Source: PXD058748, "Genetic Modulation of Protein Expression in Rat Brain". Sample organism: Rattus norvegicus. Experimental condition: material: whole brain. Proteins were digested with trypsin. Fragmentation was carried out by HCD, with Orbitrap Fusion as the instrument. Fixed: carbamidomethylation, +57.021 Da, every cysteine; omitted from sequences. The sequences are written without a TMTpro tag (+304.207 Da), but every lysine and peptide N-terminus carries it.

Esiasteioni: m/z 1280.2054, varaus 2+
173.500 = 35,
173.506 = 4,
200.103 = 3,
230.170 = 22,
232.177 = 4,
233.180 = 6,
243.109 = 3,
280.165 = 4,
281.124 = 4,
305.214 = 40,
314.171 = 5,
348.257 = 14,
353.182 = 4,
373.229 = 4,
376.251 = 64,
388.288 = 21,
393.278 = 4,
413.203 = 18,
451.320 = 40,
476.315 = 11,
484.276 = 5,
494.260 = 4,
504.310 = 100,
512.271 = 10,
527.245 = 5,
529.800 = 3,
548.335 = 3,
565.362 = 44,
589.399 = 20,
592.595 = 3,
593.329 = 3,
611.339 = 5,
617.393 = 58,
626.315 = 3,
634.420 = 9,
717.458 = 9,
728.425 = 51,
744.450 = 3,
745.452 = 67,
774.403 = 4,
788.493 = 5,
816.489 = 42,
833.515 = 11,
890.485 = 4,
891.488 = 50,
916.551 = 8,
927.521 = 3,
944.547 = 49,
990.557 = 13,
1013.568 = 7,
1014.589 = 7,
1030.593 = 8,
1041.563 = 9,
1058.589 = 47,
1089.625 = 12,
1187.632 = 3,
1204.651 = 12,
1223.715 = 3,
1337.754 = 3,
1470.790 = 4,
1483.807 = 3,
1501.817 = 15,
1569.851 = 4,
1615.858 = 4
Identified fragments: 451.320: y1 | 565.362: y2 | 728.425: y3 | 891.488: y4 | 990.557: y5 | 1089.625: y6 | 1204.651: y7 | 1501.817: y10 | 1615.858: y11 | 376.251: b1 | 504.310: b2 | 617.393: b3 | 745.452: b4 | 816.489: b5 | 944.547: b6 | 1058.589: b7 | 1470.790: b11 | 1569.851: b12 | 548.335: y2-17 | 1187.632: y7-17 | 1483.807: y10-18 | 927.521: b6-17 | 1041.563: b7-17 | 1337.754: b10-18 | 348.257: a1 | 476.315: a2 | 589.399: a3 | 717.458: a4 | 788.493: a5 | 916.551: a6 | 1030.593: a7 | 200.103: int(QA) | 243.109: int(QN) | 314.171: int(DVV) | 413.203: int(PSID) | 512.271: int(PSIDV) | 611.339: int(PSIDVV) | 305.214: cleaved tag
Assignment: AQIQAQNPSIDVVYYNK - 0.99
PTMs: only the fixed ones
Formula: C103[13C]14H185N25[15N]4O34
Precursor mass error: -1.1 ppm
Intensity explained: 82%
Bonds covered: 14 of 16
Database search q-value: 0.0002
Organism: Rattus norvegicus
Observed mass: 2558.396 Da
Order not shown by the fragments: P8-I10